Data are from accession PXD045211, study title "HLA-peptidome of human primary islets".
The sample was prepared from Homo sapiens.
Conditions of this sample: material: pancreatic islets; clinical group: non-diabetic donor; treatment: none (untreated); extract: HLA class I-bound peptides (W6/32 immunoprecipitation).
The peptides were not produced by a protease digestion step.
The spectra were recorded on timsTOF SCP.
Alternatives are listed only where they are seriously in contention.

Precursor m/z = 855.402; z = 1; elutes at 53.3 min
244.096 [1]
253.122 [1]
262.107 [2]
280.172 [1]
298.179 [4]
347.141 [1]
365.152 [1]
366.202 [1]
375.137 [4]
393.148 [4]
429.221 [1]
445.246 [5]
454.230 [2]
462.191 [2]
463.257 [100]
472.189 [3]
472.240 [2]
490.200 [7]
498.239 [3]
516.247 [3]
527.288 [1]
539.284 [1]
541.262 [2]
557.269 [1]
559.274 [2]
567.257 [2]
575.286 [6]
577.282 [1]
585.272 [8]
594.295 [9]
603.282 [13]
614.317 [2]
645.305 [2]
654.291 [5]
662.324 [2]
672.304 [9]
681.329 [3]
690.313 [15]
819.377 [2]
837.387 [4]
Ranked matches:
1. SSSMPLSF [high, 99%]
Modified residues: none
Matched intensity: 84%
Source protein: Uncharacterized protein C14orf119 (C14orf119, Q9NWQ9)
Neutral mass: 854.395 Da
Peak labels: 253.122 (y2+), 366.202 (y3+), 463.257 (y4+), 594.295 (y5+), 681.329 (y6+), 262.107 (b3+), 393.148 (b4+), 490.200 (b5+), 603.282 (b6+), 690.313 (b7+), 445.246 (y4-H2O+), 375.137 (b4-H2O+), 472.189 (b5-H2O+), 585.272 (b6-H2O+), 672.304 (b7-H2O+), 365.152 (a4+), 575.286 (a6+), 662.324 (a7+), 837.387 (precursor-H2O+), 298.179 (internal-PLS), 429.221 (internal-SMPL)